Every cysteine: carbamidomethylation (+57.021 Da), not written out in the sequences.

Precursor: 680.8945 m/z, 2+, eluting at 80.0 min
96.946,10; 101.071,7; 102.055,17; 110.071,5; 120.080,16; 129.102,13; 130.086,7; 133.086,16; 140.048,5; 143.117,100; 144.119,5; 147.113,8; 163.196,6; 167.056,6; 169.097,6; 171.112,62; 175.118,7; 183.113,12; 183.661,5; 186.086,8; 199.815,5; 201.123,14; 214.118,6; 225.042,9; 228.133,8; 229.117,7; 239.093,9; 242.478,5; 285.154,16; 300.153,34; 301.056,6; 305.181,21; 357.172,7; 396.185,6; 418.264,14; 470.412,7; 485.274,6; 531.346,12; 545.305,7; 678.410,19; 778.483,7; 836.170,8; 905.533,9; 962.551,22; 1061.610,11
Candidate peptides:
* GIEVGQVFLLGTK, probability 99%
PTMs: none | Elemental formula: C63H105N15O18 | Theoretical neutral mass: 1359.7762 Da | Share of listed intensity explained: 72% | Bonds covered: 9 of 12 | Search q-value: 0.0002 | From protein: Proline--tRNA ligase (proS, A0A0K2GAC6) | Location: 403-415 | Protein's organism: Nitrospira moscoviensis
Fragment matches:
101.071  Imm-Q
102.055  Imm-E
120.080  Imm-F
129.102  y1-H2O
130.086  y1-NH3
143.117  a2
144.119  a2 isotope
147.113  y1
171.112  b2
186.086  internal-GQ
201.123  internal-EV-CO
228.133  internal-QV
229.117  internal-EV
285.154  internal-VGQ
300.153  b3
305.181  y3
418.264  y4
531.346  y5
678.410  y6
905.533  y8
962.551  y9
1061.610  y10

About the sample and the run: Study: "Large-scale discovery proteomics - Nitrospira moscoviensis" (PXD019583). The sample comes from Nitrospira moscoviensis. Recorded for this sample: run type: fraction series; strain: M-1; genome: NZ_CP011801.1; material: cells; medium: NOB mineral salts medium with nitrite; setting: membrane bioreactor, steady state; extract: soluble protein fraction, high pH reversed-phase fractionated; fraction: high pH fraction 7. Proteins were cut into peptides with trypsin. Instrument used: Q Exactive.